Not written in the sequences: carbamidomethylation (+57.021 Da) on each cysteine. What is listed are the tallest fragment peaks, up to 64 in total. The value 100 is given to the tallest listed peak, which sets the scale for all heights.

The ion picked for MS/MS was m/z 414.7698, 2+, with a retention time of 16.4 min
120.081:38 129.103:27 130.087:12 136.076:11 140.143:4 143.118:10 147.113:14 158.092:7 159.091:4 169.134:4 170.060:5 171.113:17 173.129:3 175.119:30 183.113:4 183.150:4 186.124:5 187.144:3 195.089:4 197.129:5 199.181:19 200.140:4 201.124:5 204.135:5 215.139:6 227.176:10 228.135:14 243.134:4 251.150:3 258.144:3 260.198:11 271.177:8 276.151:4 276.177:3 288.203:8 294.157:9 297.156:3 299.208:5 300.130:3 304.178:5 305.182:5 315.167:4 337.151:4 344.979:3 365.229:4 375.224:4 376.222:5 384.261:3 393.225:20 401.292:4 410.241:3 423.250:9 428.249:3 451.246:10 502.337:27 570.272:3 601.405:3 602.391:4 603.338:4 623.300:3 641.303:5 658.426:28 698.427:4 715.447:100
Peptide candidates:
- IGGVTLLR, confident, 99%
Calculated mass: 827.5229 Da
Backbone bonds with an ion: 7 of 7
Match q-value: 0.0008
Source protein: Bifunctional purine biosynthesis protein ATIC (ATIC, P31939)
Organism: Homo sapiens
Interpreted peaks: y7+ 715.447; y1+ 175.119; y6+ 658.426; y4+ 502.337; internal-LL-CO 199.181; b2+ 171.113; b3+ 228.135; a2+ 143.118; internal-LL 227.176; y2+ 288.203; y2-NH3+ 271.177; y1-NH3+ 158.092; internal-TL 215.139; internal-VT 201.124; internal-TL-H2O 197.129; internal-GGVT 315.167; a3+ 200.140; internal-VT-H2O 183.113; y3+ 401.292; y7-NH3+ 698.427; b5-H2O+ 410.241; internal-VT-CO 173.129; y5+ 601.405; internal-GVT 258.144; b5+ 428.249; internal-TL-CO 187.144; y3-NH3+ 384.261

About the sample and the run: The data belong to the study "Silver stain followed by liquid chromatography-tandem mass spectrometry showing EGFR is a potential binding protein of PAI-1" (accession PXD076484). Species: Homo sapiens. Sample conditions: strain: Panc-1; material: pancreatic ductal adenocarcinoma cells; treatment: pull-down with bait Flag-PAI-1; extract: anti-Flag immunoprecipitate. Cleavage enzyme: trypsin. Fragmentation: HCD; instrument: Q Exactive Plus.